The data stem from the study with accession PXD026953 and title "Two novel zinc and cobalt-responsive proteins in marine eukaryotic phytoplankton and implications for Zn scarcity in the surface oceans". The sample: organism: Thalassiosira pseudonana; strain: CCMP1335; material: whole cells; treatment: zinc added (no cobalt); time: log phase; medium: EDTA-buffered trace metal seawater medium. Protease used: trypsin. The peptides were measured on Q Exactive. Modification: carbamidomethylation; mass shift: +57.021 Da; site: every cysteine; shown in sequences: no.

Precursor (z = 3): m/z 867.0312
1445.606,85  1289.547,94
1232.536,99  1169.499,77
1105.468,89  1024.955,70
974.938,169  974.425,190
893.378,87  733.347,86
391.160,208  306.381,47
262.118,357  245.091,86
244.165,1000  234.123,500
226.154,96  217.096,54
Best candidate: NFECTSGDGVNSVTTHCPNYDPK
P(correct): 90%
Lower-ranked matches: none
PTMs: only the fixed ones | Mass error: -1.3 ppm | Source protein: Chitin-binding type-3 domain-containing protein (THAPSDRAFT_bd1882, B8LEN2) | Order taken from the database: N1-F2, S6-V13, T14-H16, P18-D21, P22-K23
Ion assignments:
y2-18 226.15
a2 234.12
y2 244.17
b2-17 245.09
b2 262.12
b3 391.16
y6 733.35
y7 893.38
y18^2+ 974.43
y19^2+ 1024.96
y21^2+ 1169.50
y10 1232.54